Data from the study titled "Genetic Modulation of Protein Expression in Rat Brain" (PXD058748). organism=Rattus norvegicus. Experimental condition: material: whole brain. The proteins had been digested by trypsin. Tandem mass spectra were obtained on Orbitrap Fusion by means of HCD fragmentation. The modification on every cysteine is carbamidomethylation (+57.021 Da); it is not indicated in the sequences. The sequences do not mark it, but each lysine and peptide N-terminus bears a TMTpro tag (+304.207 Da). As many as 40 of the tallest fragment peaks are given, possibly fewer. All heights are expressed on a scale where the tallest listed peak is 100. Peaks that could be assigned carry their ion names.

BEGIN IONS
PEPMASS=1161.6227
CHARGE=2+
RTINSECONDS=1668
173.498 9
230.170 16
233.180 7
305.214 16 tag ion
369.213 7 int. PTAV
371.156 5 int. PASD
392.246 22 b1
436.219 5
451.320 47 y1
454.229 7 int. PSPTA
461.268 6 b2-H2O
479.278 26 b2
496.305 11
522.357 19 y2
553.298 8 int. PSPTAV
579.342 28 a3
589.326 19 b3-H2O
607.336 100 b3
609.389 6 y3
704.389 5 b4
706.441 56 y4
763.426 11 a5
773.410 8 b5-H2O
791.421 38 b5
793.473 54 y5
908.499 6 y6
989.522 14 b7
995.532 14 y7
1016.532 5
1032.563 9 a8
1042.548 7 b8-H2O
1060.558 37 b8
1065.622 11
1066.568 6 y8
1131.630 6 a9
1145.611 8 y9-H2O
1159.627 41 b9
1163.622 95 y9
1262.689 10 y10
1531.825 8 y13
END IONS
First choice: SSQPSPTAVPASDSPSAK - 0.99
Modifications: only the fixed ones
Formula: C87[13C]14H166N22[15N]4O35
Error: -2.2 ppm
Explained intensity: 92%
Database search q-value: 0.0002
Protein match: MAP7 domain-containing protein 1 (Map7d1, A0A8I5ZM56)
Taxon: Rattus norvegicus
Residues the ladder does not order: P6-T7